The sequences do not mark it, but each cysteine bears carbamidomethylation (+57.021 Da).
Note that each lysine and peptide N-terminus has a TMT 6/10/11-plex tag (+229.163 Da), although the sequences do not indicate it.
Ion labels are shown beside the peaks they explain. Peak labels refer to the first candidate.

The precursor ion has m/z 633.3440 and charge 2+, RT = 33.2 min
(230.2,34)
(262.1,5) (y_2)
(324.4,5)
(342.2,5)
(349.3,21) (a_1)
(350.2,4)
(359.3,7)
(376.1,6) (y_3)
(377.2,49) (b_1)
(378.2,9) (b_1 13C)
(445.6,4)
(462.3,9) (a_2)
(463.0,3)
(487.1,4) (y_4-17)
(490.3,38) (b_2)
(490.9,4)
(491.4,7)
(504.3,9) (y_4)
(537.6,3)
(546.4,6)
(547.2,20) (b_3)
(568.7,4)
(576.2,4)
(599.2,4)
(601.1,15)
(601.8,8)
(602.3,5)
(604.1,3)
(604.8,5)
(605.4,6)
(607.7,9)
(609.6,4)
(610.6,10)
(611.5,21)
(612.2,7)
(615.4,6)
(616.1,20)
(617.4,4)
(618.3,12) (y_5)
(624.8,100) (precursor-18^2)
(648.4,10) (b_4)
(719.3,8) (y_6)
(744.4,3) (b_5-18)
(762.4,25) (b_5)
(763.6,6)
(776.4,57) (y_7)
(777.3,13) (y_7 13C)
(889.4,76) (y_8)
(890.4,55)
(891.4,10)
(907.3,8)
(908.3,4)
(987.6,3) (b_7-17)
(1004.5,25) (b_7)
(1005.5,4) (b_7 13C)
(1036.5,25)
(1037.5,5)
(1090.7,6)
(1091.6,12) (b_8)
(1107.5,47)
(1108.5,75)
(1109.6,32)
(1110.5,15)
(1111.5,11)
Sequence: FLGTNQNSR (almost certain)
Chemical formula: C51[13C]4H89N16[15N]O17
Precursor mass error: +0.6 ppm
Cleavages seen: 8 of 8
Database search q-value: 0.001
From protein: ATP-dependent zinc metalloprotease FtsH (ftsH, B1X3R4)
Position in protein: 546-554
Precursor neutral mass: 1264.673 Da
Residues whose order the peaks leave open: none

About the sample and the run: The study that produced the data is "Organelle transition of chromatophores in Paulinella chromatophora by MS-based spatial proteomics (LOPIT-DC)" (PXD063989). The biological source of the sample is Paulinella chromatophora. Conditions of this sample: material: cells; channels: 10 differential centrifugation fractions plus whole cell lysate. Proteins were cut into peptides with trypsin. Fragment spectra were generated by CID and measured on Orbitrap Fusion Lumos. Fragment m/z values are accurate only to about 0.5.